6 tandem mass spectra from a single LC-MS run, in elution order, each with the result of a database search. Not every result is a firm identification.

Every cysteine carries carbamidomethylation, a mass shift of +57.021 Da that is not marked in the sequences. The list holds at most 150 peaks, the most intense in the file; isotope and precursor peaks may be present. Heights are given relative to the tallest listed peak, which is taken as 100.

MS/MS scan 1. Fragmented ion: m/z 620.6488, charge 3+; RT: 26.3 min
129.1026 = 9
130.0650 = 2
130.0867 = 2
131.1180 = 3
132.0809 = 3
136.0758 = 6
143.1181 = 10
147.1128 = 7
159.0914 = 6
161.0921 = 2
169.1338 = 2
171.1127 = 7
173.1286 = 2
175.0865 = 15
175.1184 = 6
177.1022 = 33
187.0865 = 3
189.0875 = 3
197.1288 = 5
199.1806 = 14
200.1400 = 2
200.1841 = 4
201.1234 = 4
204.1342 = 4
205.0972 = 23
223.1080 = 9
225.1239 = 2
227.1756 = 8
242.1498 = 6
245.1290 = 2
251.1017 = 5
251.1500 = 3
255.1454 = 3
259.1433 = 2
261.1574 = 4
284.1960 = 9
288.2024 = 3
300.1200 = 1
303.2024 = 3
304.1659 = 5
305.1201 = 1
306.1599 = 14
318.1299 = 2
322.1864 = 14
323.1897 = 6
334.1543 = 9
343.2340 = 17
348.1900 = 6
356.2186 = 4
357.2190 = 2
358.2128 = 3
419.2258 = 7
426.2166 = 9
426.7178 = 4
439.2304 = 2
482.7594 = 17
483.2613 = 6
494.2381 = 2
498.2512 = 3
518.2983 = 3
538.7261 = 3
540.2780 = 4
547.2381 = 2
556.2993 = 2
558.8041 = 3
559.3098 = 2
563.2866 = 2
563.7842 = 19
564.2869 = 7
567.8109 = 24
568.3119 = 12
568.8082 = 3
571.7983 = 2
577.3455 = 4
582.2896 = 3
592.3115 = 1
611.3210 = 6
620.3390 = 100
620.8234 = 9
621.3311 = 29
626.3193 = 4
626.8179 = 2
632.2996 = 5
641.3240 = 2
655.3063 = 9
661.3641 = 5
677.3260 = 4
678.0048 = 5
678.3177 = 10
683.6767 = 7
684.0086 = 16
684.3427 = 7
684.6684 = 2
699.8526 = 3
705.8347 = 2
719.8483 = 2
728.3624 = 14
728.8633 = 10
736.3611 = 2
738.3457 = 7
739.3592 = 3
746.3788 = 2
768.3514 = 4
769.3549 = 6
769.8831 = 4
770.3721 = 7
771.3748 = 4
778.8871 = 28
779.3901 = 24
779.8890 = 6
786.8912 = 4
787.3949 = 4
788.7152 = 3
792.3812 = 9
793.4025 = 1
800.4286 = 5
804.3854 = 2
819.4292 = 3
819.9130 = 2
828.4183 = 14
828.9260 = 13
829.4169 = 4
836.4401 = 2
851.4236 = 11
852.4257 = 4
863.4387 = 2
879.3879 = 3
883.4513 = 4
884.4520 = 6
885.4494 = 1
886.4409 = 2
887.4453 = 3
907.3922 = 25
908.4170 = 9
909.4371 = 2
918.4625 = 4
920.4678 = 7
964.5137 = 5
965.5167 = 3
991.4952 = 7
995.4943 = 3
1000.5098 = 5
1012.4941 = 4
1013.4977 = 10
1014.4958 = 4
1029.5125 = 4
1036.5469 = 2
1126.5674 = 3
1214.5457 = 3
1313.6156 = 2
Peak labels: 147.1128 -> y1 | 343.2340 -> y3 | 577.3455 -> y5 | 1036.5469 -> y9 | 626.3193 -> y11 2+ | 699.8526 -> y12 2+ | 728.3624 -> y13 2+ | 778.8871 -> y14 2+ | 828.4183 -> y15 2+ | 205.0972 -> b2 | 304.1659 -> b3 | 129.1026 -> y1-H2O | 130.0867 -> y1-NH3 | 661.3641 -> y6-NH3 | 719.8483 -> y13-NH3 2+ | 769.8831 -> y14-H2O 2+ | 770.3721 -> y14-NH3 2+ | 819.9130 -> y15-NH3 2+ | 187.0865 -> b2-H2O | 177.1022 -> a2 | 348.1900 -> int FVT | 626.8179 -> y11 2+ M+1 | 728.8633 -> y13 2+ M+1 | 779.3901 -> y14 2+ M+1 | 779.8890 -> y14 2+ M+2 | 828.9260 -> y15 2+ M+1
Peptide call: GFVTGFTNKDDTPHPVK
Match confidence: very strong, 98%
Modifications: none

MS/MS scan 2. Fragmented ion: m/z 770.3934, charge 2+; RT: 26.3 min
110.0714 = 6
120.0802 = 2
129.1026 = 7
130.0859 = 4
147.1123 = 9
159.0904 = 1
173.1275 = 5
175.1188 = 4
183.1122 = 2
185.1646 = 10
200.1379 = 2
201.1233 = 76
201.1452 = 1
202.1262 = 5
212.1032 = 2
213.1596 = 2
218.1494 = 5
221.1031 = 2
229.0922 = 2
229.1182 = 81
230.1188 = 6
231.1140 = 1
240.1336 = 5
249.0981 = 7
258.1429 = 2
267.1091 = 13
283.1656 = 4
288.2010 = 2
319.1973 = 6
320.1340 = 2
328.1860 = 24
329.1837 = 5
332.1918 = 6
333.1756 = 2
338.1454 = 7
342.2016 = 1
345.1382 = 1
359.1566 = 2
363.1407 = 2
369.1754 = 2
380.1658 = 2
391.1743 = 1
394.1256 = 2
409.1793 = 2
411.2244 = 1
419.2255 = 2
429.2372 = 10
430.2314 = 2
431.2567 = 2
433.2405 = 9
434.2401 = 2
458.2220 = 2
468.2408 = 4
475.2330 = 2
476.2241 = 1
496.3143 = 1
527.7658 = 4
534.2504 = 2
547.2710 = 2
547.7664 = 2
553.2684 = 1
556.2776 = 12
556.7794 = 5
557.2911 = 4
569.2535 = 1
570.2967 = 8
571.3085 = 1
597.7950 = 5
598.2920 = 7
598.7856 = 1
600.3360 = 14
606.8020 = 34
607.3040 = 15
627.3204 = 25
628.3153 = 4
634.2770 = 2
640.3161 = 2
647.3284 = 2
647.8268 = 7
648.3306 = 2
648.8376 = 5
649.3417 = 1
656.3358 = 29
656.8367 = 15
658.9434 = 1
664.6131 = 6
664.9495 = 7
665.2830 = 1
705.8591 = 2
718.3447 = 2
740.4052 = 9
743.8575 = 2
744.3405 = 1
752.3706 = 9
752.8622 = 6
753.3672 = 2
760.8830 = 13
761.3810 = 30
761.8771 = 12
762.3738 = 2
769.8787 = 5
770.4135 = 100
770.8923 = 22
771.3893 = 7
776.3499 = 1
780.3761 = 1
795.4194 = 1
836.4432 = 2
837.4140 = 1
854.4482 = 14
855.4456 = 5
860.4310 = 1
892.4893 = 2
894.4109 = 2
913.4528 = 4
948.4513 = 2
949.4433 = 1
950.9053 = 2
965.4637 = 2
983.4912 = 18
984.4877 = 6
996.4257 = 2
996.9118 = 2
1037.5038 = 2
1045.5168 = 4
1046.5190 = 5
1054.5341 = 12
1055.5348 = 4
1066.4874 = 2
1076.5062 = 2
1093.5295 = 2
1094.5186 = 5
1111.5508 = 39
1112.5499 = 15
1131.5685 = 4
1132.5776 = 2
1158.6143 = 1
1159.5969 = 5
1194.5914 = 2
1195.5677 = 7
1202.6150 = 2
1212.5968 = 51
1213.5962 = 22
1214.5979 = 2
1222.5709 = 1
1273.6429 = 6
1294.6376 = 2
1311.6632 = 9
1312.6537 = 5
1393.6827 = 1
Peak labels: 147.1123 -> y1 | 218.1494 -> y2 | 319.1973 -> y3 | 433.2405 -> y4 | 570.2967 -> y5 | 627.3204 -> y6 | 740.4052 -> y7 | 854.4482 -> y8 | 983.4912 -> y9 | 1054.5341 -> y10 | 527.7658 -> y10 2+ | 1111.5508 -> y11 | 556.2776 -> y11 2+ | 1212.5968 -> y12 | 606.8020 -> y12 2+ | 1311.6632 -> y13 | 656.3358 -> y13 2+ | 229.1182 -> b2 | 328.1860 -> b3 | 429.2372 -> b4 | 557.2911 -> b6 | 129.1026 -> y1-H2O | 130.0859 -> y1-NH3 | 200.1379 -> y2-H2O | 553.2684 -> y5-NH3 | 836.4432 -> y8-H2O | 837.4140 -> y8-NH3 | 1037.5038 -> y10-NH3 | 1093.5295 -> y11-H2O | 1094.5186 -> y11-NH3 | 547.2710 -> y11-H2O 2+ | 1194.5914 -> y12-H2O | 1195.5677 -> y12-NH3 | 597.7950 -> y12-H2O 2+ | 598.2920 -> y12-NH3 2+ | 1294.6376 -> y13-NH3 | 647.3284 -> y13-H2O 2+ | 647.8268 -> y13-NH3 2+ | 411.2244 -> b4-H2O | 468.2408 -> b5-H2O | 201.1233 -> a2 | 761.3810 -> precursor-H2O 2+ | 185.1646 -> int IV-CO | 213.1596 -> int IV | 240.1336 -> int VTG-H2O | 258.1429 -> int VTG | 329.1837 -> int VTGA | 359.1566 -> int TGAE | 110.0714 -> imm H | 202.1262 -> a2 M+1 | 230.1188 -> b2 M+1 | 434.2401 -> y4 M+1 | 556.7794 -> y11 2+ M+1 | 607.3040 -> y12 2+ M+1 | 648.3306 -> y13-NH3 2+ M+1 | 656.8367 -> y13 2+ M+1 | 761.8771 -> precursor-H2O 2+ M+1 | 762.3738 -> precursor-H2O 2+ M+2 | 855.4456 -> y8 M+1 | 984.4877 -> y9 M+1 | 1055.5348 -> y10 M+1 | 1112.5499 -> y11 M+1 | 1213.5962 -> y12 M+1 | 1214.5979 -> y12 M+2
Peptide call: DIVTGAENLGHNTAK
Match confidence: very strong, 99%
Modifications: none

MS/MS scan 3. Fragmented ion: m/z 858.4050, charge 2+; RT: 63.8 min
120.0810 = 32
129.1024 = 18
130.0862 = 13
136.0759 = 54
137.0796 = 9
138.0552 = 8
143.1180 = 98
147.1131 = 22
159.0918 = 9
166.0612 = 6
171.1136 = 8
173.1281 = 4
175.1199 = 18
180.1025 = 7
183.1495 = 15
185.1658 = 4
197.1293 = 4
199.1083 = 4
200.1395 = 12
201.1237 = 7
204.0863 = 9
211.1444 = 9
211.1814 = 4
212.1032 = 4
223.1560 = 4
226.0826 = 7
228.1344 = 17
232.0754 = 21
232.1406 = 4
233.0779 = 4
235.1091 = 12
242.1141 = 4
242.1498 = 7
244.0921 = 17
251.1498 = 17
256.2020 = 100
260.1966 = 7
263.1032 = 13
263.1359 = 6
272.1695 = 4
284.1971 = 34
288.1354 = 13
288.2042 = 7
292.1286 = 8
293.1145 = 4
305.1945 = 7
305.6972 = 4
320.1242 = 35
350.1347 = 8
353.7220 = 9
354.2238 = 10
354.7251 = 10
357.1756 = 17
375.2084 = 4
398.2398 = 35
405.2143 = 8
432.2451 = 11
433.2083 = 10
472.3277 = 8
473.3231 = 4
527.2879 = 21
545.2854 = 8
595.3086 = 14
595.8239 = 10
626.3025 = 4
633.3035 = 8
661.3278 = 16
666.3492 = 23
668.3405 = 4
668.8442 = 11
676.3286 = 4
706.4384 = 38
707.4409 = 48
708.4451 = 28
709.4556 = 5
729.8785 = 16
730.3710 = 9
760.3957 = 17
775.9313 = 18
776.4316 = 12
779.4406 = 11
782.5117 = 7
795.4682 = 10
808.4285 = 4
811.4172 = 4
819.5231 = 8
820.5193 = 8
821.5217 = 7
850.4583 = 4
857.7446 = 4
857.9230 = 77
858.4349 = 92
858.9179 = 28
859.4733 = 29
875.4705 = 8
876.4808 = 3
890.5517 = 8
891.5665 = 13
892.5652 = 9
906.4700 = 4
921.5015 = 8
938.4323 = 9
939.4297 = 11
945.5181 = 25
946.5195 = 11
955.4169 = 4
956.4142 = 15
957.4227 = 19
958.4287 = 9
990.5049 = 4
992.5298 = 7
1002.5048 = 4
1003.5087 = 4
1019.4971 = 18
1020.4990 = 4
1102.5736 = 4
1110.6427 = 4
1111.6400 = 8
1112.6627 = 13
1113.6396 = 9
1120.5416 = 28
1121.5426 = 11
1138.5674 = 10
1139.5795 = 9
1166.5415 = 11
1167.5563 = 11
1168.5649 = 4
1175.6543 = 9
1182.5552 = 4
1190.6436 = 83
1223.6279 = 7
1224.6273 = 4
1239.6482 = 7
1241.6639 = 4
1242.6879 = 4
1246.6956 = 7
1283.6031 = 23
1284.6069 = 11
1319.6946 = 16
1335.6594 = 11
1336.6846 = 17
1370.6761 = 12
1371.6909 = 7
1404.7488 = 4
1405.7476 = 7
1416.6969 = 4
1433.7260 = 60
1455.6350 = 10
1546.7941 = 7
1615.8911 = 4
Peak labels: 175.1199 -> y1 | 232.1406 -> y2 | 661.3278 -> y6 | 760.3957 -> y7 | 1019.4971 -> y9 | 1120.5416 -> y10 | 1283.6031 -> y11 | 263.1032 -> b2 | 320.1242 -> b3 | 433.2083 -> b4 | 956.4142 -> b8 | 633.3035 -> y11-H2O 2+ | 235.1091 -> a2 | 292.1286 -> a3 | 405.2143 -> a4 | 120.0810 -> imm F | 136.0759 -> imm Y | 137.0796 -> imm Y M+1 | 1020.4990 -> y9 M+1 | 1121.5426 -> y10 M+1 | 1284.6069 -> y11 M+1
Peptide call: DFGLYTCVVSNEVGR
Match confidence: strong, 95%
Modifications: only the fixed ones

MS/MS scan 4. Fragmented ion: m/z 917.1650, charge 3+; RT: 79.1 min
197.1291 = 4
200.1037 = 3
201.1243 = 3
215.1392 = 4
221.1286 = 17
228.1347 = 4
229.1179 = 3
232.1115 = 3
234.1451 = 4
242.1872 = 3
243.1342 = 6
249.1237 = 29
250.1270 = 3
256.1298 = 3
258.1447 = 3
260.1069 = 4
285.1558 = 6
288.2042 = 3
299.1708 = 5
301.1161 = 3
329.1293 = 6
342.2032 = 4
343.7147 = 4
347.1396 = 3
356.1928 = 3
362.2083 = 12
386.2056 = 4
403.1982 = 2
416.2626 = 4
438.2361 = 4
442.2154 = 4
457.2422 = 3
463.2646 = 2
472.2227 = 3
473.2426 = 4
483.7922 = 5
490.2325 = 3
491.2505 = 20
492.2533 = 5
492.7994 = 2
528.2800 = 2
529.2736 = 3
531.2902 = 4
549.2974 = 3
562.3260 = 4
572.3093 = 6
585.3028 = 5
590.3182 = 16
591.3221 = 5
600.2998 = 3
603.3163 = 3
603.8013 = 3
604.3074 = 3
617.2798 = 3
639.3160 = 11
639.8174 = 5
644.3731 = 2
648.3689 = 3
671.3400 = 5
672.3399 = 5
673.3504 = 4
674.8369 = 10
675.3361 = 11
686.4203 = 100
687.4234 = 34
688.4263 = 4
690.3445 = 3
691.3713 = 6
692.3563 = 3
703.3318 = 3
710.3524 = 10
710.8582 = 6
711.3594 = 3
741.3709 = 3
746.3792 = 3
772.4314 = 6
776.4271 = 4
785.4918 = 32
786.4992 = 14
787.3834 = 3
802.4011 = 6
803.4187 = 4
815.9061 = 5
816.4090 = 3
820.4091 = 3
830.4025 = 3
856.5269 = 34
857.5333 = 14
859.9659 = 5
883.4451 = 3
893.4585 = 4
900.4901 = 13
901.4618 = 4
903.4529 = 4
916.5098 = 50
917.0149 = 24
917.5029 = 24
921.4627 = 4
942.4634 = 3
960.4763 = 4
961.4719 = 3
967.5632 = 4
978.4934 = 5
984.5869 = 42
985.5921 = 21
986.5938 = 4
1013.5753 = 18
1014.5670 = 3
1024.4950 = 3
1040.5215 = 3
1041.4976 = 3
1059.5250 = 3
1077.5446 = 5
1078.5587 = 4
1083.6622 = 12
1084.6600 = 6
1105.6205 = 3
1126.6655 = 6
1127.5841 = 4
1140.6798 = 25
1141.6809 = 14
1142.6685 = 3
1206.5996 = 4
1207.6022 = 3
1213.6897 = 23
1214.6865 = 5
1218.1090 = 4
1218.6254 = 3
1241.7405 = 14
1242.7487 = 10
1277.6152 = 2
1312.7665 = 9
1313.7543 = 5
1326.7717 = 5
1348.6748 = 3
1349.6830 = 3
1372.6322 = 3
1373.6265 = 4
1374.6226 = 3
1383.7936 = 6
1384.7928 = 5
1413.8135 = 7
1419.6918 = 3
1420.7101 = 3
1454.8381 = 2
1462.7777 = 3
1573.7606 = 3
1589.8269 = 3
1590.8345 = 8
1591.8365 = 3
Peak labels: none made
Peptide call: none found
Seems to contain ions of: TATFSISILQQIDAAVR (2+), giving 416.2626 -> y4 | 531.2902 -> y5 | 644.3731 -> y6 | 772.4314 -> y7 | 900.4901 -> y8 | 1013.5753 -> y9 | 1126.6655 -> y10 | 1213.6897 -> y11 | 1326.7717 -> y12 | 1413.8135 -> y13

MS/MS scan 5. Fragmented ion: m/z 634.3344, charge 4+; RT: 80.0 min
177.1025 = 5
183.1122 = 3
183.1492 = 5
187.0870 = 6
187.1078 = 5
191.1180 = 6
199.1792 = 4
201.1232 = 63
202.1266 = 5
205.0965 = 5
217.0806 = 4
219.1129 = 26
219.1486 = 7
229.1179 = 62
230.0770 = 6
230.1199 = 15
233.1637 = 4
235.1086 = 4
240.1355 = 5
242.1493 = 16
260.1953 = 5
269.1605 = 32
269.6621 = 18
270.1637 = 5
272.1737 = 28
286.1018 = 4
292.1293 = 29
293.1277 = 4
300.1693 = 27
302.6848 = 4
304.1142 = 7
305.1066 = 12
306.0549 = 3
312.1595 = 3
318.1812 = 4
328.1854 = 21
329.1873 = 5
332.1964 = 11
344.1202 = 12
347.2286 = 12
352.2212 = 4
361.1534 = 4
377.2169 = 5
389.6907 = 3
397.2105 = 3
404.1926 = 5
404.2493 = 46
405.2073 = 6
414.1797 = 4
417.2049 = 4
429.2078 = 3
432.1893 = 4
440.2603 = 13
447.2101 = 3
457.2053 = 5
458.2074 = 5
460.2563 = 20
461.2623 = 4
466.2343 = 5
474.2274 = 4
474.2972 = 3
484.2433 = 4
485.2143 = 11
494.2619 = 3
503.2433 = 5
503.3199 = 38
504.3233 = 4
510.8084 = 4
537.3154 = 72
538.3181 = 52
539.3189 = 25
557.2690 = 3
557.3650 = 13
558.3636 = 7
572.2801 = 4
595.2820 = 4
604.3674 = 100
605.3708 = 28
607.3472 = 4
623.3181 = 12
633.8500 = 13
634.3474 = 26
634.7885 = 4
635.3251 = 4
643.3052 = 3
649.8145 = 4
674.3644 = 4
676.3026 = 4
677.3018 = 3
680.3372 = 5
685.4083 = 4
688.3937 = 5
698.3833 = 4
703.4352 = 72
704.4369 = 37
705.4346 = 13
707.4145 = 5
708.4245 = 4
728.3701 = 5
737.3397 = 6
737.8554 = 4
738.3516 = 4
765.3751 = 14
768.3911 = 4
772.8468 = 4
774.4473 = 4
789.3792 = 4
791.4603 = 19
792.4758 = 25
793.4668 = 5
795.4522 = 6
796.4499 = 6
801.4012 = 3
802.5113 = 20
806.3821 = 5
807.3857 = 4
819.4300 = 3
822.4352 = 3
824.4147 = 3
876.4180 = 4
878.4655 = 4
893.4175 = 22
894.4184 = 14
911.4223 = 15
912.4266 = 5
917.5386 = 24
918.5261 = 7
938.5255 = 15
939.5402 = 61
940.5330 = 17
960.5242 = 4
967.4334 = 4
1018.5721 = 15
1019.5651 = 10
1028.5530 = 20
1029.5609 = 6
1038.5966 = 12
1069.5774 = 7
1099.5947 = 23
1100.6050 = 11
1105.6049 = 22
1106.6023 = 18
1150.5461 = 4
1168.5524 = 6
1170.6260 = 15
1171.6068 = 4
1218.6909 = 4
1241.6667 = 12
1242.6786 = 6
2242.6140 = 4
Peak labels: none made
Peptide call: unassigned

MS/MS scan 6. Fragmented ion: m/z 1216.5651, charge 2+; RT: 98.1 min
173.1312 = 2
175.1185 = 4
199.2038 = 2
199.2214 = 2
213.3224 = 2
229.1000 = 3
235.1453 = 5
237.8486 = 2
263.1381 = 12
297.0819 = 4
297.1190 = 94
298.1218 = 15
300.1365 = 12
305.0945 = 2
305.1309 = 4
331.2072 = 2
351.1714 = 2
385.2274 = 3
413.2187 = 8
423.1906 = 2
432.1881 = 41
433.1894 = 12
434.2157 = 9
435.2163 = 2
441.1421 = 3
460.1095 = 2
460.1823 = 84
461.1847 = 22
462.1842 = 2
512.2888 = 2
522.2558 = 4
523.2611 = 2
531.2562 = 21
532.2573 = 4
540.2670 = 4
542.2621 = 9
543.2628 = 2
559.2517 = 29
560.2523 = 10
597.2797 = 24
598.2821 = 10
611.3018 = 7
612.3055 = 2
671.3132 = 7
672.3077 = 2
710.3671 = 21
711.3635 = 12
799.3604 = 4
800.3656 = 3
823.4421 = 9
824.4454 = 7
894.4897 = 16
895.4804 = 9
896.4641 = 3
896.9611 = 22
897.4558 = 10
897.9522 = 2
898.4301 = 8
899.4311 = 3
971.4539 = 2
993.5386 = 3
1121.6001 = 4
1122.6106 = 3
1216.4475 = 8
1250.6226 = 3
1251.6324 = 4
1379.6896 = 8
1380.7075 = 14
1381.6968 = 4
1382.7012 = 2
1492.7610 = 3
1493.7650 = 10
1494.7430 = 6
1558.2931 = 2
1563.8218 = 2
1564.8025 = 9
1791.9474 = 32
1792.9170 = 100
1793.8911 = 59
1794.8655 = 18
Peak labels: none made
Peptide call: no confident match

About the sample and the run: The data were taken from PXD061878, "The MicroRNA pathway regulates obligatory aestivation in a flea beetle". Species sampled: Psylliodes chrysocephalus. Experimental condition: material: whole body, adult females (pool of 4). Proteins were digested with trypsin. Spectra were acquired by HCD fragmentation; the instrument was Q Exactive.